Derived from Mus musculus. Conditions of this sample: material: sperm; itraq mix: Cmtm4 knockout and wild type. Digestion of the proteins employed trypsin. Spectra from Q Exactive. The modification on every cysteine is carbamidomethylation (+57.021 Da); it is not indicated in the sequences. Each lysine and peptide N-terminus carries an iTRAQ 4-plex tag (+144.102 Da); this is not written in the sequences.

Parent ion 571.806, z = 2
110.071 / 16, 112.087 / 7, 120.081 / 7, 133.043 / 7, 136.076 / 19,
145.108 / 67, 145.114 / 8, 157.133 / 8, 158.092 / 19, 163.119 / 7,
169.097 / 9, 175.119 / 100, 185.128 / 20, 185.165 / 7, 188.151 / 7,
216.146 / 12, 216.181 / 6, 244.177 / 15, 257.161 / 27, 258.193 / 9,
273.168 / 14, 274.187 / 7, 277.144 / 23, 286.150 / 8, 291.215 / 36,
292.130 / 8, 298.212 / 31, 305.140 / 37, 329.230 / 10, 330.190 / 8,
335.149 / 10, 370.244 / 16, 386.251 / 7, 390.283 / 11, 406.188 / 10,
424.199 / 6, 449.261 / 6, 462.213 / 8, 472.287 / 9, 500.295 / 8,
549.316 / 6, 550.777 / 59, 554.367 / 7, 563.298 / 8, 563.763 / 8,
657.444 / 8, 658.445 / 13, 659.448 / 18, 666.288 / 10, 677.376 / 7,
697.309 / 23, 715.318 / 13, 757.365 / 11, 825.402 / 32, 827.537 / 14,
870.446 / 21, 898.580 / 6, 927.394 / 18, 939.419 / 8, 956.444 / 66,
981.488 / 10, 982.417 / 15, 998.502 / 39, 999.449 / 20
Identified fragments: 175.119 = y(1), 757.365 = y(5), 870.446 = y(6), 273.168 = b(1), 386.251 = b(2), 549.316 = b(3), 677.376 = b(4), 158.092 = y(1)-NH3, 286.150 = y(2)-NH3, 563.298 = p-NH3^2+, 112.087 = imm R-NH3, 136.076 = imm Y, 145.108 = whole tag
Best candidate: QLYQYQR (95%)
PTMs: only the fixed ones
Monoisotopic mass: 1141.6002 Da
Protein match: Integrator complex subunit 1 (Ints1, Q6P4S8)
Location: 1440-1446
Neutral mass: 1141.597 Da
Order taken from the database: Y5-Q6